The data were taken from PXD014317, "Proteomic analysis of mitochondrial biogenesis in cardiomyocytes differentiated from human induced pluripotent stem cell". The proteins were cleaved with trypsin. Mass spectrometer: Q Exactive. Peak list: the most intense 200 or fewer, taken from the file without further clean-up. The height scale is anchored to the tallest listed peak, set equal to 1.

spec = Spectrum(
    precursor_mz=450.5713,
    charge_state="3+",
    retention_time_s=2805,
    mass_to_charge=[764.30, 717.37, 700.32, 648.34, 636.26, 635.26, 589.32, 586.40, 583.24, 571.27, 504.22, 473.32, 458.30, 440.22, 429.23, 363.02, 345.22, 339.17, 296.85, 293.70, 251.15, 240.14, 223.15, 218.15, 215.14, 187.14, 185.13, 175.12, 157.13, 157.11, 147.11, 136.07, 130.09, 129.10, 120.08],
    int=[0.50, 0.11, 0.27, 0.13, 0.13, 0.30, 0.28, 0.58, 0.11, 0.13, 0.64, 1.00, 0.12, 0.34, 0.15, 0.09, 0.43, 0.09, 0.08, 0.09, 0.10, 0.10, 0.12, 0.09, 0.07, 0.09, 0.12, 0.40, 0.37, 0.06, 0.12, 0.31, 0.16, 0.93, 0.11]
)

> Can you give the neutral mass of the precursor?
With 1.00728 as the proton mass, (m/z − 1.00728) × 3 = 1348.692 Da.

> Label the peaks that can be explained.
y1 147.11, y4 473.32, y5 586.40, y5++ 293.70, b4 504.22, b5 635.26, b6 764.30, y1-H2O 129.10, y1-NH3 130.09, b2-CH4SO 240.14, b4-CH4SO 440.22

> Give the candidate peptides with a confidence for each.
{"M(ox)RAEMELGLRK": "98%"}

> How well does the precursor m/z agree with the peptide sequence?
The calculated m/z is 450.5725, so the error is -2.6 ppm.